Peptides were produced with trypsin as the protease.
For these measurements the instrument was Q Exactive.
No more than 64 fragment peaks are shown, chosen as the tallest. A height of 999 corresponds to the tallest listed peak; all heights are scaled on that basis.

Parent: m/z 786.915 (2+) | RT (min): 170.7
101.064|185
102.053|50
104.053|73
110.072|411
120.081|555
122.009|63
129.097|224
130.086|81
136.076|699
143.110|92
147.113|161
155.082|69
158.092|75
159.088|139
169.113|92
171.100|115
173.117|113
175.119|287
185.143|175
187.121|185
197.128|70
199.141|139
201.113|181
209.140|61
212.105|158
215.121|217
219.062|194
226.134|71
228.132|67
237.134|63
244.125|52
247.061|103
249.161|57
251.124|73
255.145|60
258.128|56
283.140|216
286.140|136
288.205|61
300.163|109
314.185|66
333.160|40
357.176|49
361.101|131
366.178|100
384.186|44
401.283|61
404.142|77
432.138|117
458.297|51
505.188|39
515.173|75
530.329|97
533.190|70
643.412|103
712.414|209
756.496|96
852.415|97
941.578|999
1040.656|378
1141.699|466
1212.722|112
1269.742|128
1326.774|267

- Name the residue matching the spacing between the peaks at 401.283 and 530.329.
  That is a gap of 129.046, so it matches glutamate (E) (residue mass 129.043).

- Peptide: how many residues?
  A total of 15 residues.

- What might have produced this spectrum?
  - C(+45.99)PGGATVGQLLELLR 0.99

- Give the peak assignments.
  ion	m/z
y1	175.119
y2	288.205
y3	401.283
y4	530.329
y5	643.412
y6	756.496
y8	941.578
y9	1040.656
y10	1141.699
y11	1212.722
y12	1269.742
y13	1326.774
y14++	712.414
b2	247.061
b4	361.101
b5	432.138
b6	533.190
y1-NH3	158.092
b6-H2O	515.173
a1	122.009
a2	219.062
a5	404.142
a6	505.188
internal PG	155.082
internal PGG	212.105
internal PGGA	283.140
internal PGGAT	384.186

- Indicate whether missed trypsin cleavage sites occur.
  Zero.

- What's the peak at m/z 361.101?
  m/z 361.101 corresponds to b4, i.e. the first 4 residues (CPGG), charge 1+.